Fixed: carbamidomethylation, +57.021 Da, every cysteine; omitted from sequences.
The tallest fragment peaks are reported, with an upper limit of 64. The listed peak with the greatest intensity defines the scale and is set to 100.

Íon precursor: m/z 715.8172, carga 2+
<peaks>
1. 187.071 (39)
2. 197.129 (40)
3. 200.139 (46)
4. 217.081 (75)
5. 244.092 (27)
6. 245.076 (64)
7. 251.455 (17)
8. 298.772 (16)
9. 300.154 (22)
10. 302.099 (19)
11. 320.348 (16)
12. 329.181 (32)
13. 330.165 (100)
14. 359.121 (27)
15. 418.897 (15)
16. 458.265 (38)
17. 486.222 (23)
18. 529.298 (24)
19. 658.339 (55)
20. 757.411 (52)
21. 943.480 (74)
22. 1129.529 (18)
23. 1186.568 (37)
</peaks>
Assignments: 187.071 internal EG, 197.129 internal PV, 200.139 internal AK, 217.081 a2, 244.092 internal EGG, 245.076 b2, 300.154 internal VEA, 302.099 b3, 329.181 internal EAK, 330.165 y3, 359.121 b4, 458.265 y4, 529.298 y5, 658.339 y6, 757.411 y7, 943.480 y9, 1129.529 y11, 1186.568 y12
Putative IDs:
* DEGGEGEVEAKPVD - 99%
Modifications: none
Mass error: -0.7 ppm
Intensity explained: 90%
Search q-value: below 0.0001
Protein: Chaperone protein DnaK (dnaK, O67118)
Taxon: Aquifex aeolicus
Neutral mass: 1429.620 Da
Residues whose order the peaks leave open: D1-E2, G6-E7, P12-D14

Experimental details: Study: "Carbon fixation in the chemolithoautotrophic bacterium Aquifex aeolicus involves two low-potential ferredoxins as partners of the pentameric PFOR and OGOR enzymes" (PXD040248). The sample material stems from Aquifex aeolicus. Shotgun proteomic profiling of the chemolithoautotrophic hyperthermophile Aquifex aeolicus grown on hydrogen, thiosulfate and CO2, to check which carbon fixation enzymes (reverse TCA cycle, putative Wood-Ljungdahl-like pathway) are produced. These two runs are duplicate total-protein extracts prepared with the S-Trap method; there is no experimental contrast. The protein sample was treated with trypsin for digestion. Mass spectrometer Q Exactive, fragmentation HCD.